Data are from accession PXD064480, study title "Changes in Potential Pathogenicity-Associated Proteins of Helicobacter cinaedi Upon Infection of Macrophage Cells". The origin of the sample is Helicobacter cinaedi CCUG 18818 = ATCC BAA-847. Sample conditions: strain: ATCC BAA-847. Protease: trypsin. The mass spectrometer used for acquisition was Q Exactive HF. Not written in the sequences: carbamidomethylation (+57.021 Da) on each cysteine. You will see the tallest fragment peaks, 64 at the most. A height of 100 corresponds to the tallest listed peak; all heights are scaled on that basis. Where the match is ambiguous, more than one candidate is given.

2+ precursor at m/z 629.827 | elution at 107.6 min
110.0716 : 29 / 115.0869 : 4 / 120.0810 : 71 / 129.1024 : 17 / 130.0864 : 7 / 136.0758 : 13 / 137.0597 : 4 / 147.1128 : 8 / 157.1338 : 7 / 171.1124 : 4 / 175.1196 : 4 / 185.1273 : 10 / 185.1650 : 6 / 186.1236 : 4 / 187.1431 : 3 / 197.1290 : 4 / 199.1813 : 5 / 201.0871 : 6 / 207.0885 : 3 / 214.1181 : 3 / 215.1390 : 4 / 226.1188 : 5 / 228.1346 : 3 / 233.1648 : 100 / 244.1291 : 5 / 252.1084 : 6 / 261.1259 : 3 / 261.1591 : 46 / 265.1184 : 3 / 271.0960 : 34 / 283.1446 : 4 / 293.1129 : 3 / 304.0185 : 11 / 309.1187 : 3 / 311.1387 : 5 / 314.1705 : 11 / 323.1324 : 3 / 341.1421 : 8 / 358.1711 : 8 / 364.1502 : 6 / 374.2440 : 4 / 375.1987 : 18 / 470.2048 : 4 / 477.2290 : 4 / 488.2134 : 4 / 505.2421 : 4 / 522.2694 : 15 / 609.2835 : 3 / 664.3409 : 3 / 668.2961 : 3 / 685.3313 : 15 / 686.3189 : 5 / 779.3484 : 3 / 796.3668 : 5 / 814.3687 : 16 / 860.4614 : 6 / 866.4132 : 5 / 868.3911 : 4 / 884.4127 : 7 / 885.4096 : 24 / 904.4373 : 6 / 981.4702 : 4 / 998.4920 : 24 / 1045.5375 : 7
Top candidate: FILAEYFNNK
P(correct): 99%
Calculated monoisotopic mass: 1257.6394 Da | Matched intensity: 69% | Cleavages seen: 8 of 9 | Observed mass: 1257.639 Da
Matched peaks: 120.0810: Imm-F, 129.1024: y1-H2O, 130.0864: y1-NH3, 136.0758: Imm-Y, 147.1128: y1, 157.1338: internal LA-CO, 185.1273: internal LA, 201.0871: internal AE, 233.1648: a2, 244.1291: y2-NH3, 261.1591: b2, 265.1184: internal EY-CO, 283.1446: internal YF-CO, 293.1129: internal EY, 311.1387: internal YF, 314.1705: internal LAE, 358.1711: y3-NH3, 364.1502: internal AEY, 374.2440: b3, 375.1987: y3, 505.2421: y4-NH3, 522.2694: y4, 685.3313: y5, 796.3668: y6-H2O, 814.3687: y6, 868.3911: y7-NH3, 885.4096: y7, 981.4702: b8-NH3, 998.4920: b8
Probably mixed in: HNVLEAMAHFQAEFDK (3+), giving 252.1084: b2, 609.2835: y5, 664.3409: b6, 866.4132: b8, 884.4127: y7